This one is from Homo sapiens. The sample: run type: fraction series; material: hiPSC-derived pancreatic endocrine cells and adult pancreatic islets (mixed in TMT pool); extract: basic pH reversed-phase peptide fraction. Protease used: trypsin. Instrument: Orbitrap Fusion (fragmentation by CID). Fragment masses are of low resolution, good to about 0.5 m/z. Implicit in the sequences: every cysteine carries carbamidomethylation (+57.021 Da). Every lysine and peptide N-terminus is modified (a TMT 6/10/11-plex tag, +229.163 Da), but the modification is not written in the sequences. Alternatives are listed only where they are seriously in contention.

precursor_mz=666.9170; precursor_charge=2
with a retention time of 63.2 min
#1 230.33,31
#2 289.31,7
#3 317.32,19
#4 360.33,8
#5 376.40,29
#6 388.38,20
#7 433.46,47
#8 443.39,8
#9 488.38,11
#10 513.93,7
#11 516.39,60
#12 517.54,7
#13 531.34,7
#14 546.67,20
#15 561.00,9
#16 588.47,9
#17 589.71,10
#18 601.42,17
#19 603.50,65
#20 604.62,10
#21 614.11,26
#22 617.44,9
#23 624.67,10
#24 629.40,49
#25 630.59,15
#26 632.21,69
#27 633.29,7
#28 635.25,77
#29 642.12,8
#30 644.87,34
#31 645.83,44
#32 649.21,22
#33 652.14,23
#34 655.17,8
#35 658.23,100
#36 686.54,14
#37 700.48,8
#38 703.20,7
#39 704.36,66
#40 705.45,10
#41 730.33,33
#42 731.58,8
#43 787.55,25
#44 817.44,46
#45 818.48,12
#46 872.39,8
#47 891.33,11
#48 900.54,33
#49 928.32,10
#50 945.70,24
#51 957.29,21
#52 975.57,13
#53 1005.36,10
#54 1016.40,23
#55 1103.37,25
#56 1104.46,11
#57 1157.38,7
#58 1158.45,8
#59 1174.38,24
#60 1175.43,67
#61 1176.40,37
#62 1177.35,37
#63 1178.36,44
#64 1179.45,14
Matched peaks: 376.40 y1 | 433.46 y2 | 546.67 y3 | 603.50 y4 | 704.36 y5 | 817.44 y6 | 945.70 y7 | 317.32 b1 | 388.38 b2 | 516.39 b3 | 629.40 b4 | 730.33 b5 | 787.55 b6 | 900.54 b7 | 686.54 y5-H2O | 289.31 a1 | 360.33 a2 | 488.38 a3 | 658.23 prec-H2O++ | 517.54 b3 iso1 | 604.62 y4 iso1 | 630.59 b4 iso1 | 705.45 y5 iso1 | 818.48 y6 iso1
Peptide matches: {"SAQLTGLGK": "99%"}
Chemical formula: C53[13C]8H107N13[15N]2O17
Precursor error: +1.2 ppm
Share of listed intensity explained: 47%
Bonds covered: 8 of 8
Organism: Homo sapiens
Measured neutral mass: 1331.819 Da
Residues the ladder does not order: none